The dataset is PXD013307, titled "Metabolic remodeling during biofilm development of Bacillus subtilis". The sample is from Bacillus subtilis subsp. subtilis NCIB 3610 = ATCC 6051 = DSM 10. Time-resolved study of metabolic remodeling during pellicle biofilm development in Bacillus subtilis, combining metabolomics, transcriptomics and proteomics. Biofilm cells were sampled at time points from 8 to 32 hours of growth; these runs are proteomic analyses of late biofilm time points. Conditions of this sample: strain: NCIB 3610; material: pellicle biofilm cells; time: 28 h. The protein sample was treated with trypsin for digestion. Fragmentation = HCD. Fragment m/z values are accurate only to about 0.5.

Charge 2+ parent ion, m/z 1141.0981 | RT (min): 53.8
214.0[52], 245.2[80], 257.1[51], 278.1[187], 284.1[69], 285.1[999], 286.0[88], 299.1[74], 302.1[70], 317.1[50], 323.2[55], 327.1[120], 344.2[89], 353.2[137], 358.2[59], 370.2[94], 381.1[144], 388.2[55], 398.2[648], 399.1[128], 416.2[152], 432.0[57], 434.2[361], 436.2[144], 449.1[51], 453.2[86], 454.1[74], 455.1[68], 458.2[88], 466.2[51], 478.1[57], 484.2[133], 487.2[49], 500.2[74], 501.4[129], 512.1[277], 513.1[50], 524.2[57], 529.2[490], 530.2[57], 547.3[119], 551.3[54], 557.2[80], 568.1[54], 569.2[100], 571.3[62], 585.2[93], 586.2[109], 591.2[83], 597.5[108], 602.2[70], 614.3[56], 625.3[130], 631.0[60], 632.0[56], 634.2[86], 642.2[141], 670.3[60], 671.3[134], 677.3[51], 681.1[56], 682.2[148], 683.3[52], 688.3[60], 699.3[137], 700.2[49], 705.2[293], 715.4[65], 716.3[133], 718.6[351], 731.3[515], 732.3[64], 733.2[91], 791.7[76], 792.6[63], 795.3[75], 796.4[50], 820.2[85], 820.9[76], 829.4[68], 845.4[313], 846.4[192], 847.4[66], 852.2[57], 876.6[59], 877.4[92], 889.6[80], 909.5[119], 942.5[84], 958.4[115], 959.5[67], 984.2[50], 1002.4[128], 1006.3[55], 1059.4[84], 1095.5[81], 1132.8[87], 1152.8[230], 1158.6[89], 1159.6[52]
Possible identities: {"ANVLMIGFPGEGHINPSIGVMK": "high"}
Mods: none
Calculated mass: 2280.1759 Da
Intensity explained: 54%
Bonds covered: 14 of 21
Protein match: Uncharacterized UDP-glucosyltransferase YojK (yojK, O31853)
Measured neutral mass: 2280.182 Da
Order not shown by the fragments: A1-V3, P9-G12, G19-V20, M21-K22
Assignments: a3 = 257.1; y2 = 278.1; b3 = 285.1; a4 = 370.2; b4-NH3 = 381.1; b4 = 398.2; b4 M+1 = 399.1; y4-H2O = 416.2; y4 = 434.2; b5-NH3 = 512.1; b5-NH3 M+1 = 513.1; b5 = 529.2; y5 = 547.3; a6 = 614.3; b6-NH3 = 625.3; y6 = 634.2; b6 = 642.2; a7 = 671.3; b7-NH3 = 682.2; b7-NH3 M+1 = 683.3; b7 = 699.3; b7 M+1 = 700.2; y14++ = 718.6; y7 = 731.3; y7 M+1 = 732.3; b8-NH3 = 829.4; y8 = 845.4; b8 = 846.4; b8 M+1 = 847.4; y18++ = 942.5; y9 = 958.4; y9 M+1 = 959.5; y10 = 1095.5